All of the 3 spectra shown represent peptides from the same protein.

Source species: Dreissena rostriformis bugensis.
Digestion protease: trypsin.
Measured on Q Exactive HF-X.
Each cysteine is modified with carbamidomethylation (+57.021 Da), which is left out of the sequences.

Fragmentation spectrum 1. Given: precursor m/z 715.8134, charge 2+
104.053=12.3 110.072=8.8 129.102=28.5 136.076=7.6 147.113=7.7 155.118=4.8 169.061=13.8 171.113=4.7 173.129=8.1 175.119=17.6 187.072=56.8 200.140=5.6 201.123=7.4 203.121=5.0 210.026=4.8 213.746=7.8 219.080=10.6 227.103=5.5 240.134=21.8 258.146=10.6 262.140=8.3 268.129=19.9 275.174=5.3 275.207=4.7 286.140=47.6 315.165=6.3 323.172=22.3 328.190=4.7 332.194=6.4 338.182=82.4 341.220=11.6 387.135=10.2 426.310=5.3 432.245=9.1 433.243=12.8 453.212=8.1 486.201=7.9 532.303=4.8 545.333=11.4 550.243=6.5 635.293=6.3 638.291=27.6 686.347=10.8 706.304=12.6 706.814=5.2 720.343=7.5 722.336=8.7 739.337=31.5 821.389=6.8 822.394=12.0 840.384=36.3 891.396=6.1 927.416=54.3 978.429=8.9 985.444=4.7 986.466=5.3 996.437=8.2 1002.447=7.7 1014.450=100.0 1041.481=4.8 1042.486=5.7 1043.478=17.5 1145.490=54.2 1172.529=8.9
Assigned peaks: 175.119 [y1], 338.182 [y2], 453.212 [y3], 638.291 [y5], 739.337 [y6], 840.384 [y7], 927.416 [y8], 1014.450 [y9], 1145.490 [y10], 187.072 [b2], 286.140 [b3], 978.429 [b10], 996.437 [y9-H2O], 169.061 [b2-H2O], 268.129 [b3-H2O], 486.201 [b5-H2O], 258.146 [a3], 706.814 [p-H2O++], 219.080 [int(MS)], 104.053 [imm. M], 136.076 [imm. Y]
Proposed sequence: EGVMSSTTGQDYR, near certain, 99%

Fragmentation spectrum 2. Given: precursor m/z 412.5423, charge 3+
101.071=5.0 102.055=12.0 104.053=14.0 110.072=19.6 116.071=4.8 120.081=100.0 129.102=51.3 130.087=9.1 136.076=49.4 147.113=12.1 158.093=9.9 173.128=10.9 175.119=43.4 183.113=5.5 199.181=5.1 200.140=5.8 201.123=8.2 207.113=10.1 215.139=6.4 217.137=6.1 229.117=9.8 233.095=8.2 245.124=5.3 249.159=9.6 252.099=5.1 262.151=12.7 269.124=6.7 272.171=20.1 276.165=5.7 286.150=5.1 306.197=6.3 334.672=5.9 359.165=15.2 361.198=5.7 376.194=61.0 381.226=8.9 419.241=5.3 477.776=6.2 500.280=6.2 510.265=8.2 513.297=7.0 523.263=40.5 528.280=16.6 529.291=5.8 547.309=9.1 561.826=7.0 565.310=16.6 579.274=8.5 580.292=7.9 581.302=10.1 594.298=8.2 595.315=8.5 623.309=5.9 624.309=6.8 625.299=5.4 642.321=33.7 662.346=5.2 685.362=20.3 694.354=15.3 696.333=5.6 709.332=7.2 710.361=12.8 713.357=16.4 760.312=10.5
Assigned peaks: 175.119 [y1], 262.151 [y2], 376.194 [y3], 523.263 [y4], 594.298 [y5], 286.150 [b2], 528.280 [b4], 642.321 [b5], 713.357 [b6], 158.093 [y1-NH3], 245.124 [y2-NH3], 359.165 [y3-NH3], 269.124 [b2-NH3], 381.226 [b3-H2O], 510.265 [b4-H2O], 624.309 [b5-H2O], 625.299 [b5-NH3], 696.333 [b6-NH3], 102.055 [a1], 500.280 [a4], 685.362 [a6], 120.081 [imm. F]
Proposed sequence: ERLENAFNSR, near certain, 99%

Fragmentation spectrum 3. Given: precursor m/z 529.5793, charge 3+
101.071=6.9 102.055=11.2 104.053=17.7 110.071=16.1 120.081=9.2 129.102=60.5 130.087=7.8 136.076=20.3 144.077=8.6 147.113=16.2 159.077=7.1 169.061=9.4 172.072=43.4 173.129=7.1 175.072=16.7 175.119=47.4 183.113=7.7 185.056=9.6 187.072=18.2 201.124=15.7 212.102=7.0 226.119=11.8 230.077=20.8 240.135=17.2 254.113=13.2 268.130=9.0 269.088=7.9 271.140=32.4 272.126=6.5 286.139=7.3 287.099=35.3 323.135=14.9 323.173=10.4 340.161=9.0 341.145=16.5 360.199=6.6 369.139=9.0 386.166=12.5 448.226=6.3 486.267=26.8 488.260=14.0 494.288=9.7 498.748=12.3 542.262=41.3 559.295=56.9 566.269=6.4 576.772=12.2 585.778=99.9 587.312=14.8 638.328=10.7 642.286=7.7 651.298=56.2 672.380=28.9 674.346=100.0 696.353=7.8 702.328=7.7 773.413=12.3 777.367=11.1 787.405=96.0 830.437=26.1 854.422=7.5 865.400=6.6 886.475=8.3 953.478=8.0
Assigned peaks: 175.119 [y1], 494.288 [y3], 448.226 [y7++], 498.748 [y8++], 542.262 [y9++], 585.778 [y10++], 651.298 [y11++], 187.072 [b2], 286.139 [b3], 777.367 [y6-NH3], 576.772 [y10-H2O++], 642.286 [y11-H2O++], 169.061 [b2-H2O], 268.130 [b3-H2O], 102.055 [a1], 159.077 [a2], 101.071 [imm. Q], 104.053 [imm. M], 136.076 [imm. Y]
Proposed sequence: EGVMSSTTGQDYRR, near certain, 99%

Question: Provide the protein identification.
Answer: Peptidase M3A/M3B catalytic domain-containing protein (DPMN_137529, A0A9D4G236, Dreissena polymorpha).

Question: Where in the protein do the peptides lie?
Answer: ERLENAFNSR (222-231), EGVMSSTTGQDYR (614-626), EGVMSSTTGQDYRR (614-627).

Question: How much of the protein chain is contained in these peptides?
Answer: 24 of 667 amino acid residues (4%).